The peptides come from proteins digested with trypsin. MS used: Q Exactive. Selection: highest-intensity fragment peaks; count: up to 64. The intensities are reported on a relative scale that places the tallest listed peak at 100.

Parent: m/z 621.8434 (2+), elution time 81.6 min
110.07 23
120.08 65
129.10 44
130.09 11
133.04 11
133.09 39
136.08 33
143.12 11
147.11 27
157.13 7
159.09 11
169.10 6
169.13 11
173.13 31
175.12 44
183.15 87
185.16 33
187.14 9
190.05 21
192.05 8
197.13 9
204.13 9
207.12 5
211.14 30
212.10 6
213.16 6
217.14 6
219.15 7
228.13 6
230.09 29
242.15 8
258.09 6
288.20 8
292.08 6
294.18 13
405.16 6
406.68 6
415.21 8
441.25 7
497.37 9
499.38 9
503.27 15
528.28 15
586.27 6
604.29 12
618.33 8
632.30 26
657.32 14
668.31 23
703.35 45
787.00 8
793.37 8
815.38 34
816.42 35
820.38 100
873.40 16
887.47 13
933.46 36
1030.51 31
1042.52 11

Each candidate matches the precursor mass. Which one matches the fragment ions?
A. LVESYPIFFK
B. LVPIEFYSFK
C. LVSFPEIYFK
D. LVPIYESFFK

It is D, LVPIYESFFK.

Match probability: 99%
Peak assignments:
mz,ion
120.08,immonium F
129.10,y1-H2O
130.09,y1-NH3
136.08,immonium Y
147.11,y1
185.16,a2
213.16,b2
294.18,y2
441.25,y3
528.28,y4
657.32,y5
820.38,y6
933.46,y7
1030.51,y8